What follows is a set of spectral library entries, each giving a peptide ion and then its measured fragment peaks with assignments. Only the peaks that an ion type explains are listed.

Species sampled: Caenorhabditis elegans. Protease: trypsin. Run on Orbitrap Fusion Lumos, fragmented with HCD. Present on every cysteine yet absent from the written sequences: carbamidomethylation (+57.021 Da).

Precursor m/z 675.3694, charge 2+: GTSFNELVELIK
957.567	100 = y8
714.480	60 = y6
843.523	55 = y7
601.396	49 = y5
502.327	40 = y4
228.099	37 = b3-H2O
207.114	36 = SF-CO internal
1191.668	34 = y10
1104.635	30 = y9
260.198	22 = y2
147.113	22 = y1
373.283	22 = y3
342.204	17 = ELV internal
120.081	16 = imm F
940.538	14 = y8-NH3
235.109	12 = SF internal
159.077	11 = b2
455.290	11 = LVEL internal
131.082	10 = a2
244.094	10 = NE internal
357.176	10 = NEL internal
490.198	9 = b5-NH3
825.514	9 = y7-H2O
130.087	8 = y1-NH3
619.242	8 = b6-NH3
484.315	7 = y4-H2O
243.136	7 = EL internal
587.335	7 = y10-H2O(2+)
262.121	6 = FN internal
129.103	6 = y1-H2O
478.195	6 = SFNE internal
375.169	5 = b4-H2O
331.142	5 = SFN-H2O internal
349.152	5 = SFN internal
141.066	5 = b2-H2O
939.556	5 = y8-H2O
1174.645	4 = y10-NH3
391.164	4 = FNE internal
226.083	4 = NE-H2O internal
456.247	4 = NELV internal
229.121	4 = VE internal
471.250	4 = ELVE internal
246.108	3 = b3
213.160	3 = LV internal
826.503	3 = y7-NH3
215.140	3 = EL-CO internal
1072.532	3 = b10-H2O
618.255	3 = b6-H2O
636.269	3 = b6
216.098	3 = NE-CO internal
242.188	3 = y2-H2O
185.166	3 = LV-CO internal
Reliability: 0.99

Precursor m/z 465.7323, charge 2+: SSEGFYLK
627.353	100 = y5
756.396	73 = y6
147.077	60 = a2
260.198	48 = y2
368.162	41 = GFY internal
136.076	38 = imm Y
423.263	35 = y3
175.072	34 = b2
147.113	33 = y1
843.427	30 = y7
334.142	26 = EGF internal
738.385	26 = y6-H2O
129.102	21 = y1-H2O
570.330	17 = y4
157.061	15 = b2-H2O
189.088	15 = SE-CO internal
217.083	13 = SE internal
130.087	13 = y1-NH3
120.081	13 = imm F
199.071	11 = SE-H2O internal
286.105	11 = b3-H2O
497.205	8 = EGFY internal
825.421	6 = y7-H2O
277.157	6 = y4-NH3(2+)
187.071	6 = EG internal
316.130	6 = EGF-H2O internal
242.187	6 = y2-H2O
311.139	6 = FY internal
274.104	5 = SEG internal
205.098	4 = GF internal
283.146	4 = FY-CO internal
456.731	4 = prec-H2O(2+)
Reliability: 0.99

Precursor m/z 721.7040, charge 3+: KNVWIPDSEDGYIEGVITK
641.382	100 = b5
646.381	88 = y6
759.460	86 = y7
517.338	46 = y5
136.076	38 = imm Y
361.247	37 = y3
1094.574	37 = y10
979.543	37 = y9
248.162	33 = y2
613.384	32 = a5
544.191	26 = PDSED internal
922.536	23 = y8
1241.584	22 = b11
761.871	22 = y14(2+)
213.088	21 = PD internal
528.294	20 = b4
399.229	16 = IEGV internal
371.231	16 = y7-H2O(2+)
1404.643	16 = b12
300.120	15 = PDS internal
215.140	14 = IT internal
1223.621	14 = y11
1310.658	13 = y12
342.212	12 = b3
217.082	11 = SE internal
628.371	11 = y6-H2O
129.103	11 = y1-H2O
282.111	11 = PDS-H2O internal
147.114	10 = y1
286.140	10 = EGV internal
159.093	9 = imm W
185.093	9 = PD-CO internal
324.204	8 = b3-H2O
Reliability: 0.99

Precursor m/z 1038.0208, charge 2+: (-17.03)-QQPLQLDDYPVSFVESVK
339.204	100 = QPL internal
991.548	72 = y9
337.152	37 = b3
1384.664	36 = y12
183.150	30 = PL-CO internal
1498.753	29 = y13 M+1
1497.747	29 = y13
795.427	27 = y7
1154.611	25 = y10
450.237	22 = b4
462.258	20 = y4
211.145	20 = PL internal
228.171	19 = y2-H2O
682.344	17 = PLQLDD internal
1269.636	15 = y11
422.242	14 = a4
691.379	14 = b6
561.326	13 = y5
333.215	11 = y3
578.296	11 = b5
708.396	11 = y6
567.316	10 = PLQLD internal
467.263	10 = QPLQ internal
659.342	8 = PVSFVE internal
1608.786	8 = y14-NH3
240.099	7 = b2
242.150	7 = LQ internal
530.301	6 = PVSFV internal
452.288	6 = PLQL internal
309.157	6 = a3
431.231	5 = PVSF internal
804.906	5 = y14-H2O(2+) M+1
284.162	5 = PVS internal
472.206	5 = QLDD internal
147.113	5 = y1
1625.811	4 = y14
444.248	4 = y4-H2O
197.129	4 = PV internal
246.182	4 = y2
894.495	4 = y8
1367.654	3 = b12
320.126	3 = b3-NH3
266.151	3 = PVS-H2O internal
1480.737	3 = y13-NH3
973.540	3 = y9-H2O
214.156	3 = LQ-CO internal
357.176	3 = QLD internal
804.402	3 = y14-H2O(2+)
394.128	3 = DDY internal
1479.732	3 = y13-H2O
334.176	2 = VSF internal
169.134	2 = PV-CO internal
1366.649	2 = y12-H2O
130.086	2 = y1-NH3
229.118	2 = LD internal
909.965	2 = y16-NH3(2+)
235.109	2 = SF internal
491.181	2 = DDYP internal
Reliability: 0.99